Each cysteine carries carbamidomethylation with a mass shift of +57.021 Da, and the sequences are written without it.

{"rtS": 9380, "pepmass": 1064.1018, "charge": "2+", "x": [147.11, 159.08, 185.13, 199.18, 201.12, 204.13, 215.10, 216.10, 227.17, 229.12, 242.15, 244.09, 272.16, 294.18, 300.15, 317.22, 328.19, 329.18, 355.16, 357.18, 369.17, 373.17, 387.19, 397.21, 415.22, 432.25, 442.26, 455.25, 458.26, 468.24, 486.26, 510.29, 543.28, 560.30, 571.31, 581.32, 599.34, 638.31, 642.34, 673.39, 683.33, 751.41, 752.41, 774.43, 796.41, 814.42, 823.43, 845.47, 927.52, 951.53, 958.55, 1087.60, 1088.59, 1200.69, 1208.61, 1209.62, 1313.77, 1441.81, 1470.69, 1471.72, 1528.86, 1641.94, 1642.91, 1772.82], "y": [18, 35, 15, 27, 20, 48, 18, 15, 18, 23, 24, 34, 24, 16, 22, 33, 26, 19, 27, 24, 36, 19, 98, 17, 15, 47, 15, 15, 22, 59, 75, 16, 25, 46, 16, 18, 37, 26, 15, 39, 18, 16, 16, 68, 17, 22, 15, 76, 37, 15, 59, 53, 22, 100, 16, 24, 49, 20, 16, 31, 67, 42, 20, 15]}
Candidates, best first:
#1 SALDVLSQILELATLQDIGK | very high
Explained intensity: 80%
Bonds covered: 18 of 19
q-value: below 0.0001
Organism: Homo sapiens
Order not shown by the fragments: S1-A2
Annotated peaks: y11+ 1200.69, b4+ 387.19, y8+ 845.47, b5+ 486.26, y7+ 774.43, y14+ 1528.86, y9+ 958.55, b5-H2O+ 468.24, y10+ 1087.60, y12+ 1313.77, y2+ 204.13, y4+ 432.25, y5+ 560.30, y15+ 1641.94, y6+ 673.39, b9+ 927.52, b6+ 599.34, b4-H2O+ 369.17, b2+ 159.08, internal-QD 244.09, y3+ 317.22, internal-IL-CO 199.18, internal-LDV 328.19, y5-NH3+ 543.28, b3+ 272.16, internal-LQD 357.18, internal-QI 242.15, internal-LD 229.12, b8+ 814.42, a5+ 458.26, internal-ALD 300.15, y13+ 1441.81, internal-LS 201.12, internal-LSQ 329.18, internal-IL 227.17, internal-DV 215.10, b6-H2O+ 581.32, y1+ 147.11, b8-H2O+ 796.41, y4-NH3+ 415.22, internal-SQ 216.10, internal-AL 185.13, internal-LSQI 442.26

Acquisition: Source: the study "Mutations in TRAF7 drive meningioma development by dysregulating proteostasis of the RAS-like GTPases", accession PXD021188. The sample derives from Homo sapiens. Experimental condition: material: primary meningeal cells; extract: tryptic digest, total proteome. Enzyme used for proteolysis: trypsin. The experiment used Q Exactive HF as its mass spectrometer.